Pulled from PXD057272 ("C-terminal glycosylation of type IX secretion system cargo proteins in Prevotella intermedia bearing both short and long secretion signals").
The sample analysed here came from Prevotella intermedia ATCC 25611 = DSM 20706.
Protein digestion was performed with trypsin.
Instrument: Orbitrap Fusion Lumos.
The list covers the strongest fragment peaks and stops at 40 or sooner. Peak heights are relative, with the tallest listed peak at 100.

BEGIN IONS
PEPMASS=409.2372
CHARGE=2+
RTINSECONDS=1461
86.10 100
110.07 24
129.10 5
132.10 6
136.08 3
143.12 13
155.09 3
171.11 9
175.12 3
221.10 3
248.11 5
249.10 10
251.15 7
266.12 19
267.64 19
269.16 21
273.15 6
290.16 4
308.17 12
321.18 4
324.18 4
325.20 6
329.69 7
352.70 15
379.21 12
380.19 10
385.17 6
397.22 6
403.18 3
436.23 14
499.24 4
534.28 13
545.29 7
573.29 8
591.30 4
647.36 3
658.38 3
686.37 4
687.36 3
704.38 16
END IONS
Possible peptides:
1. IGLHQHL 99%
Calculated monoisotopic mass: 816.4606 Da; Error: -0.9 ppm; Explained intensity: 79%; Specificity: one end was not made by the enzyme
Peaks accounted for: y1+ (132.10); y2+ (269.16); y3+ (397.22); y4+ (534.28); y4++ (267.64); y5+ (647.36); y5++ (324.18); y6+ (704.38); y6++ (352.70); b2+ (171.11); b6+ (686.37); y2-H2O+ (251.15); y3-H2O+ (379.21); y3-NH3+ (380.19); y6-NH3+ (687.36); a2+ (143.12); a6+ (658.38); int. HQ (266.12); int. GLH (308.17); int. HQH (403.18); int. GLHQ (436.23); L/I immonium (86.10); H immonium (110.07)